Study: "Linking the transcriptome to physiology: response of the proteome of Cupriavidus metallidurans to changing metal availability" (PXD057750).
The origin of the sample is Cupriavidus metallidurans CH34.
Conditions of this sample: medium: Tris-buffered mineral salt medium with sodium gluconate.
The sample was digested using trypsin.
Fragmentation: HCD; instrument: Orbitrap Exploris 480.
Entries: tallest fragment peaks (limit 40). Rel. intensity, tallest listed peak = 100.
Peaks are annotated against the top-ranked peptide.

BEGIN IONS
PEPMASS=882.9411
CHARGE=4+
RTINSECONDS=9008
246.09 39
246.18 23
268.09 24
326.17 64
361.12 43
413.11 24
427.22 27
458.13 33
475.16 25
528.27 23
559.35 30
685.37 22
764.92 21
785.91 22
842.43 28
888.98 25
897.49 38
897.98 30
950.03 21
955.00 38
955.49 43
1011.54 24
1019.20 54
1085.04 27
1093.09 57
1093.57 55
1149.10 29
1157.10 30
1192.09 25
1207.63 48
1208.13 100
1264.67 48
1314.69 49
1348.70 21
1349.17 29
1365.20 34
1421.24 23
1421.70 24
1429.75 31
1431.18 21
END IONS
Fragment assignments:
246.09 internal NM
246.18 y2
326.17 internal PVE
361.12 b3
427.22 internal PVET
458.13 b4-NH3
475.16 b4
528.27 internal PVETT
559.35 y5
764.92 y13++
888.98 y15-NH3++
897.49 y15++
955.00 y16++
1011.54 y17++
1093.09 y18++
1157.10 y19++
1207.63 y20++
1314.69 y22++
1365.20 y23++
1421.24 y24-NH3++
1429.75 y24++
Best hit: DNMNPVETTLTQYIDQHRPQQEAFLAELVK - 90%
Calculated monoisotopic mass: 3527.7355 Da
Precursor mass error: -0.1 ppm
Share of listed intensity explained: 53%
Bonds covered: 14 of 29
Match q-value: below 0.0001
Neutral mass: 3527.735 Da